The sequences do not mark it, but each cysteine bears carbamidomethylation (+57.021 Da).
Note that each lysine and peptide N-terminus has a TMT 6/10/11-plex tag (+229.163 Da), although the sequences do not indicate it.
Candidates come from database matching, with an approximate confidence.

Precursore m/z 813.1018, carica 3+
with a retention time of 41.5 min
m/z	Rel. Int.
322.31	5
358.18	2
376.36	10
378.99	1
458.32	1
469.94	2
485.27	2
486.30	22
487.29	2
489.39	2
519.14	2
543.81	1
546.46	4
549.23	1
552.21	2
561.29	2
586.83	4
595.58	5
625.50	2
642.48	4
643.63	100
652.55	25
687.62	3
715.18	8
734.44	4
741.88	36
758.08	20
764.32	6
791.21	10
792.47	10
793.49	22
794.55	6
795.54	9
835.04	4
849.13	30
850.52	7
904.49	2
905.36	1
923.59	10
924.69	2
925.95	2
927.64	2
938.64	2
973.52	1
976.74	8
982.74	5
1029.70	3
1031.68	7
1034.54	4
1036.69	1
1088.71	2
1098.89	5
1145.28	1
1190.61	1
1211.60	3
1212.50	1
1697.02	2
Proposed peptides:
  QQPPLGPSSS(+79.97)LLS(+79.97)LPGLK (45%)
  QQPPLGPSS(+79.97)SLLS(+79.97)LPGLK (40%)
  QQPPLGPS(+79.97)SSLLS(+79.97)LPGLK (10%)
Localization is not certain.
Organism: Homo sapiens | Precursor neutral mass: 2436.284 Da
Fragment ions for the first candidate: 322.31 y4(2+), 376.36 y1, 486.30 b2, 487.29 b2 iso1, 489.39 y2, 546.46 y3, 625.50 y4-H2O, 643.63 y4, 652.55 b11-H3PO4(2+), 758.08 b12(2+), 792.47 b13-H3PO4(2+), 793.49 b5, 849.13 b14-H3PO4(2+), 850.52 b6, 923.59 y6, 924.69 y6 iso1, 925.95 b16-H3PO4(2+), 938.64 y7-H3PO4, 976.74 y16(2+), 982.74 b17-H3PO4(2+), 1034.54 b8, 1190.61 b10-H3PO4, 1697.02 b14-H3PO4

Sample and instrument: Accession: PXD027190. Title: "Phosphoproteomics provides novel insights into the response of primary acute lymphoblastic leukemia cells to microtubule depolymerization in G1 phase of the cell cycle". Material from Homo sapiens was analysed. Experimental condition: strain: ALL-5 primary acute lymphoblastic leukemia cells; material: cells (G1 phase, elutriated); health: acute lymphoblastic leukemia; medium: Iscove's Modified Dulbecco's Medium with supplements; extract: phosphopeptide enriched (TiO2 and Fe-NTA). Proteins were cut into peptides with trypsin. The experiment used Orbitrap Fusion Lumos as its mass spectrometer. Fragment masses are of low resolution, good to about 0.5 m/z.